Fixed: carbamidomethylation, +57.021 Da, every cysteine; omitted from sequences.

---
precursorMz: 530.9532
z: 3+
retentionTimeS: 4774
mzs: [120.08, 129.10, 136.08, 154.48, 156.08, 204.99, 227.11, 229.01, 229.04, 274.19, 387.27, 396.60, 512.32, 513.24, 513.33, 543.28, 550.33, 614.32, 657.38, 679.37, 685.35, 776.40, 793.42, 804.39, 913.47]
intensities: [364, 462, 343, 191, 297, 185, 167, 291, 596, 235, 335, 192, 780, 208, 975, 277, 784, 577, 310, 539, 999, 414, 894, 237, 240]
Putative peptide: KDLGEAALNEYLRV
Probability correct: 0.99
Alternative assignments: nothing close
Formula: C70H115N19O23; Theoretical neutral mass: 1589.8413 Da; Intensity explained: 50%; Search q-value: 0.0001; Protein match: Cytosolic 10-formyltetrahydrofolate dehydrogenase (ALDH1L1, O75891); Position in protein: 882-895; Taxon: Homo sapiens
Matched peaks:
Y immonium: 136.08
y2: 274.19
y3: 387.27
b5: 543.28
y4: 550.33
b6: 614.32
y5: 679.37
b7: 685.35
y6-NH3: 776.40
y6: 793.42

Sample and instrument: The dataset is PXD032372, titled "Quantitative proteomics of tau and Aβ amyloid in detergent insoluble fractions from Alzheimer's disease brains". In terms of species, the sample is from Homo sapiens. Recorded for this sample: material: frontal cortex; clinical group: Alzheimer's disease. Cleavage enzyme: Lys-N. These are HCD spectra acquired on Orbitrap Eclipse.